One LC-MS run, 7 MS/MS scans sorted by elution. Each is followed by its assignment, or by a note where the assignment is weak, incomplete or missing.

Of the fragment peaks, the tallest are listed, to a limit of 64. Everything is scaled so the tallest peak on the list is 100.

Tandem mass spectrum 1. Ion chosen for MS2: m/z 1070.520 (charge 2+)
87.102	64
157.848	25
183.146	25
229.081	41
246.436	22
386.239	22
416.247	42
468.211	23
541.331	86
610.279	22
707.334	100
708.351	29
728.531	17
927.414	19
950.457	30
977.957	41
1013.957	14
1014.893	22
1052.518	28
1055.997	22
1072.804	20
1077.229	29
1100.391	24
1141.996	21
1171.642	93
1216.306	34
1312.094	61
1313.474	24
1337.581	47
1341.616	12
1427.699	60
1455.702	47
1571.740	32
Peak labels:
  707.334 y7
  1571.740 y14
  610.279 y6
  386.239 y4
  1341.616 y12
ID: LQDLVETTYEQLPSDAPAK + a sodium ion in place of a proton (+21.982 Da) (site open)
Match probability: 40%
Close rivals: something else, probability 60%

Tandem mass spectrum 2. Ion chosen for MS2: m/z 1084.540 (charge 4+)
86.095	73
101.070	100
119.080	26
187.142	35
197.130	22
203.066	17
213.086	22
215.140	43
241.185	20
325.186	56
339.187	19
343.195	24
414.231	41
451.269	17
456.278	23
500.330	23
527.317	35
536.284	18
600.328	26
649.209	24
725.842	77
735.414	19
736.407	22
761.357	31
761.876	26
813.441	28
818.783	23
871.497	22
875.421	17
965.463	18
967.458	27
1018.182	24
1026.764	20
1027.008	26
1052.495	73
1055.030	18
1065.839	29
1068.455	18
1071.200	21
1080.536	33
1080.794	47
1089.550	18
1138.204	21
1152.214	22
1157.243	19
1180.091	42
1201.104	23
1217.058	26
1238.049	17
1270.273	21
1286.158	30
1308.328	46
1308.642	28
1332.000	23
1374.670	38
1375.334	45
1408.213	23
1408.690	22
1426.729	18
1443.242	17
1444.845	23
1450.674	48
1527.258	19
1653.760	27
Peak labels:
  101.070 immonium Q
  725.842 y13 2+
  1052.495 y9
  86.095 immonium L/I
  325.186 b3-H2O
  1450.674 y13
  215.140 b2
  414.231 b4
  187.142 a2
  527.317 b5
  761.357 y14 2+
  813.441 b8
  343.195 b3
  197.130 b2-H2O
  1270.273 y35 3+
  735.414 y6
  965.463 y8
  1443.242 b27 2+
  451.269 y3
ID: LTQALTGQLSIPIKFEYSN[Deamidated]GHVGNLMAPDSVSDDGLNIYR
Match probability: 50%
Close rivals: LTQALTGQLSIPIKFEYSNGHVGN[Deamidated]LMAPDSVSDDGLNIYR, probability 10%; something else, probability 40%
Same sequence; the site is what is uncertain.

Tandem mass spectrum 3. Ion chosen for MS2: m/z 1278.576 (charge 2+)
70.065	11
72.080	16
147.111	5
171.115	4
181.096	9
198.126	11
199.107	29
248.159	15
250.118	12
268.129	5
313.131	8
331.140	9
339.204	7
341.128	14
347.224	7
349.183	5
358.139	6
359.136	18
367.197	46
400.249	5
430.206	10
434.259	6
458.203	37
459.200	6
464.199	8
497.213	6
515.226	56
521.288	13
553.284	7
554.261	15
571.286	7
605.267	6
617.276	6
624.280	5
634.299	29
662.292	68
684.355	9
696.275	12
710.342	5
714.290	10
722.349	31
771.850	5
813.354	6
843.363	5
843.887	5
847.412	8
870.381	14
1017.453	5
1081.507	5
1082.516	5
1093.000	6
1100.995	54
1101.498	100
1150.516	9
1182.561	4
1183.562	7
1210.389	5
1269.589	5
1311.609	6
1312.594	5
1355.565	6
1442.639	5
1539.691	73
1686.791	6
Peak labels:
  1101.498 y19 2+ 13C
  1539.691 y13
  662.292 PTC[Carbamidomethyl]VGF internal
  515.226 PTC[Carbamidomethyl]VG internal
  1100.995 y19 2+
  458.203 VPTC[Carbamidomethyl] internal
  359.136 PTC[Carbamidomethyl] internal
  72.080 immonium V
  554.261 b5
  248.159 y2
  341.128 PTC[Carbamidomethyl]-H2O internal
  870.381 b8
  521.288 y5
  696.275 b6-H2O
  70.065 immonium P
  714.290 b6
  684.355 y6
  1150.516 y20 2+
  847.412 y7
  347.224 y3
  1686.791 y14
  813.354 b7
  1311.609 y11
  434.259 y4
  358.139 PME internal
  1082.516 y9 13C
  1442.639 y12
  1017.453 b9
  147.111 y1
  1081.507 y9
  1269.589 parent-H2O 2+
  843.887 y14 2+
  1182.561 y10
ID: C[Pyro-carbamidomethyl]IVPTC[Carbamidomethyl]VGFPMETSFYYSSVTK
Match probability: 70%
Close rivals: something else, probability 30%

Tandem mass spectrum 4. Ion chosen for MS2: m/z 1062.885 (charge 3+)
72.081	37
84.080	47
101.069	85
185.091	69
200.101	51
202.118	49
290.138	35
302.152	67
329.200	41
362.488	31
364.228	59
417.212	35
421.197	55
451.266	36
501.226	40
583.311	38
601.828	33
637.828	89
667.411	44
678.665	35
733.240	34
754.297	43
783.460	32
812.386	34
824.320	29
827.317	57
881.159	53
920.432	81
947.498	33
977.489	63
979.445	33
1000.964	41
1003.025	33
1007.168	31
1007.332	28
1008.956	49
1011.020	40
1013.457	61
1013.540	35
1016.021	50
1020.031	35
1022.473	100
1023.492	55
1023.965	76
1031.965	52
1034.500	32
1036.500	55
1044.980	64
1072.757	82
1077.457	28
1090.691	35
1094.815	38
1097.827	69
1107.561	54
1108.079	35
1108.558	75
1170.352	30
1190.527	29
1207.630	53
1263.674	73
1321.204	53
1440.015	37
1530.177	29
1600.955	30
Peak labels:
  101.069 immonium Q
  1263.674 y23 2+
  977.489 y8
  1107.561 y20 2+
  84.080 immonium K-NH3
  1011.020 b19-H2O 2+
  72.081 immonium V
  1020.031 b19 2+
  1034.500 y9
ID: SMQAELIAKPSVAVEFVTHLGINMPEFAR isolated at M+1
Match probability: 25%
Close rivals: something else, probability 75%

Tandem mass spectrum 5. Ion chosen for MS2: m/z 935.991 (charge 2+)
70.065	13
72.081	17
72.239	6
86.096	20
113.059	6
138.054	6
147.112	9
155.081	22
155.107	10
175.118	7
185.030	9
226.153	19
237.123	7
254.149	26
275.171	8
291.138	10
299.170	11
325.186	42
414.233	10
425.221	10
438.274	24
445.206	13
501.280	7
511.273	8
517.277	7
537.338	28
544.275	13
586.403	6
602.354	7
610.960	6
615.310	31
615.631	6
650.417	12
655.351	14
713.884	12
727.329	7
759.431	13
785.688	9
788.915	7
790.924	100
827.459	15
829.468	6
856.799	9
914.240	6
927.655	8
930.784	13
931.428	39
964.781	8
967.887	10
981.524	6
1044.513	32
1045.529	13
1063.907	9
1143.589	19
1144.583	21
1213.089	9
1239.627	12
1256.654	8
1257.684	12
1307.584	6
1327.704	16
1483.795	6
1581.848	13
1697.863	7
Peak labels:
  790.924 y15 2+
  325.186 PGVA internal
  931.428 y8
  1044.513 y9
  615.310 b6
  537.338 PGVALV internal
  254.149 VPG internal
  155.081 PG internal
  1144.583 y10 13C
  86.096 immonium L/I
  1143.589 y10
  72.081 immonium V
  1327.704 y12
  827.459 b8
  655.351 y12-H2O 2+
  544.275 b5
  445.206 b4
  70.065 immonium P
  1239.627 y11-NH3
  713.884 y13 2+
  291.138 b2
  1256.654 y11
  511.273 y4
  175.118 y1
  1483.795 y14
ID: [Formyl]-YVPGVALVLGFSEAHQR
Match probability: 85%
Close rivals: something else, probability 15%

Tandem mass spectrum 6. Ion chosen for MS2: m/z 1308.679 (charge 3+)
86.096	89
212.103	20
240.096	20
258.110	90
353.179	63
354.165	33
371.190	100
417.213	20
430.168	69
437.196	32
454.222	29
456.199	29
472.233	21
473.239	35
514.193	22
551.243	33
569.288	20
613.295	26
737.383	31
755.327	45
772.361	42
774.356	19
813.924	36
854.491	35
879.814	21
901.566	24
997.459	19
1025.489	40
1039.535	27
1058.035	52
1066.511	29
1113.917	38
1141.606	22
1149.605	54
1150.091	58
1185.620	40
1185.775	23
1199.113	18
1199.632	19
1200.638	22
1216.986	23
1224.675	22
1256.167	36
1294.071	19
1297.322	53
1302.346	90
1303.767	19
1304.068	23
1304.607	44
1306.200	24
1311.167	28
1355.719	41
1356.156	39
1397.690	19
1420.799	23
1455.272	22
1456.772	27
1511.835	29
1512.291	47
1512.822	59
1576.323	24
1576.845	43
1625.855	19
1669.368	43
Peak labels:
  371.190 b3
  258.110 b2
  86.096 immonium L/I
  430.168 NWE internal
  353.179 b3-H2O
  1150.091 y21 2+
  1058.035 y19 2+
  1512.291 y28 2+
  755.327 b6-NH3
  1576.845 y29 2+
  772.361 b6
  1256.167 y23 2+
  354.165 b3-NH3
  454.222 b4-H2O
  901.566 y8
  1141.606 y21-NH3 2+
  472.233 b4
  240.096 b2-H2O
  1199.632 y22 2+
  997.459 b8-NH3
  1625.855 b14
ID: QELTNWEIAQTVLVALHSSSPTQ[Deamidated]EVMEEATLIVKK
Match probability: 35%
Close rivals: QELTNWEIAQTVLVALHSSSPTQEVMEEATLIVKK isolated at M+1, probability 35%; QELTN[Deamidated]WEIAQTVLVALHSSSPTQEVMEEATLIVKK, probability 5%; something else, probability 25%

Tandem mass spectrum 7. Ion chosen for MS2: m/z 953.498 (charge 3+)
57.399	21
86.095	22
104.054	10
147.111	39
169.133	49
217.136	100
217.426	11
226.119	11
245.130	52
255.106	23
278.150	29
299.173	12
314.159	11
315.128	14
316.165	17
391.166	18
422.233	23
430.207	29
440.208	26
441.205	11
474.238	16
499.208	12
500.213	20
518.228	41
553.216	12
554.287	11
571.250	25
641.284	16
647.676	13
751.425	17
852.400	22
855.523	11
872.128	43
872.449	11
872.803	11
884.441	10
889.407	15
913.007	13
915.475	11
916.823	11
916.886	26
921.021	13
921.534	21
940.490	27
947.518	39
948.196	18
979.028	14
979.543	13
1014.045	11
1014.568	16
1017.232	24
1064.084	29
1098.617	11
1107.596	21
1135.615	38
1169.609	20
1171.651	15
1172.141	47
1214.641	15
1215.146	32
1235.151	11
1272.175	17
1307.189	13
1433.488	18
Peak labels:
  217.136 a2
  245.130 b2
  518.228 b5
  147.111 y1
  1135.615 y22 2+
  1215.146 y24 2+ 13C
  278.150 y2
  571.250 b6-H2O
  86.095 immonium L/I
  500.213 b5-H2O
  316.165 b3
  1272.175 y25 2+
  1214.641 y24 2+
  921.021 y17 2+
  1014.045 y19 2+
  104.054 immonium M
  884.441 b18-NH3 2+
ID: LMAN[Deamidated]SAGSVADLVEVGIRVEGLADVIMK
Match probability: 45%
Close rivals: LMANSAGSVADLVEVGIRVEGLADVIMK isolated at M+1, probability 25%; something else, probability 30%
Either deamidation, or the instrument picked a heavier isotope.

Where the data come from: The protease used was trypsin. Frag. method: CID.